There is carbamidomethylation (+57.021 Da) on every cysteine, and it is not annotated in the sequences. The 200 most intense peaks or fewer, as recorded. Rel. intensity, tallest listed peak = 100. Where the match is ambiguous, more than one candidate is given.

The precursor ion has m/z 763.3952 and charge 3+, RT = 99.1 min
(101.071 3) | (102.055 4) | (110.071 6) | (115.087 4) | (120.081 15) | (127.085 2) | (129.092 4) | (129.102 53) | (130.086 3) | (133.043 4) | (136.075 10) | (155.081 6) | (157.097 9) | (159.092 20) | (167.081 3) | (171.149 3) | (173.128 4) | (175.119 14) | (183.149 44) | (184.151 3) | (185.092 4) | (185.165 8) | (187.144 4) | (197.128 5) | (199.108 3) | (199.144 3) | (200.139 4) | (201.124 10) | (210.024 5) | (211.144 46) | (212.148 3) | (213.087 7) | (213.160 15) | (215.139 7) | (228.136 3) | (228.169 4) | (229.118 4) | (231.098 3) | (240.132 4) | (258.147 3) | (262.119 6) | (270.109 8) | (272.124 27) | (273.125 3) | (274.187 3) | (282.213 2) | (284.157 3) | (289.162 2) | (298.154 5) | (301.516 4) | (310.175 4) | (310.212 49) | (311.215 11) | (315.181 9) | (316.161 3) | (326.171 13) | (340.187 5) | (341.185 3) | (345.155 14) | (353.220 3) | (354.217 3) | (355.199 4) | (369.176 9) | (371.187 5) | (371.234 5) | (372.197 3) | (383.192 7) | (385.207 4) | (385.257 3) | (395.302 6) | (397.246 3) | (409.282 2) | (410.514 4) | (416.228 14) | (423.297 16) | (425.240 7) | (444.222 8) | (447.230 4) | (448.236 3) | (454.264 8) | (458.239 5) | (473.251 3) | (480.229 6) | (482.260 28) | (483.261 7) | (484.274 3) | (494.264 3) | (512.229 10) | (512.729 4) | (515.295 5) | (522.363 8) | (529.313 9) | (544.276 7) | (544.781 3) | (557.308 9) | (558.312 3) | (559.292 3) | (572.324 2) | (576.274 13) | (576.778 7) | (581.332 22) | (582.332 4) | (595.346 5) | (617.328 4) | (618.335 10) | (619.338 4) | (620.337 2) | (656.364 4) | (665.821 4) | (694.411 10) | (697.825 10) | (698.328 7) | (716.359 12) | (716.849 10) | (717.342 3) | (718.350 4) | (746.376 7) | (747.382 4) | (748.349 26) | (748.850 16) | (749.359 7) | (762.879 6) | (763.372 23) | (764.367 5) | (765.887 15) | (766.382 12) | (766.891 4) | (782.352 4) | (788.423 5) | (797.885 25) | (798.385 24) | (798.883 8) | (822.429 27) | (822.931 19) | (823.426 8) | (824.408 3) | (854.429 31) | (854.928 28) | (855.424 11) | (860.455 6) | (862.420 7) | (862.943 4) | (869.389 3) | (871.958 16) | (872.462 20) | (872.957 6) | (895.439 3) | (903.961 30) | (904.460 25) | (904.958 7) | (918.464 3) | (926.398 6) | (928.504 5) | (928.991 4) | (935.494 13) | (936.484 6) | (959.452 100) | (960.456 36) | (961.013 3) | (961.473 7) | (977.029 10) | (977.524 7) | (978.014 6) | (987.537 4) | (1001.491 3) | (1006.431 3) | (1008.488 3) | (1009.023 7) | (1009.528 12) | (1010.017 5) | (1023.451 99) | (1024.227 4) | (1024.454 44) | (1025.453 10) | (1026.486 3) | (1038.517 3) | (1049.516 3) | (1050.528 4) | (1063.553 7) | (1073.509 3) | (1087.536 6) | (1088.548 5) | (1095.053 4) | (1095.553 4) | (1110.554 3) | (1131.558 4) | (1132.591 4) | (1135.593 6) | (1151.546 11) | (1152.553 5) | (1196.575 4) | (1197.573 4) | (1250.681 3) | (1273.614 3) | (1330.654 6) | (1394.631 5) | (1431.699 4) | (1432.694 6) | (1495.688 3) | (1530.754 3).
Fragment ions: no assignments
Top candidate: no confident match
Observed mass: 2287.164 Da

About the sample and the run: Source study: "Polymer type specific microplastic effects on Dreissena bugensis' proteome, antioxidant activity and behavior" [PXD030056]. This sample is of Dreissena rostriformis bugensis origin. Sample conditions: material: digestive gland. The digesting enzyme was trypsin. Instrument: Q Exactive HF-X.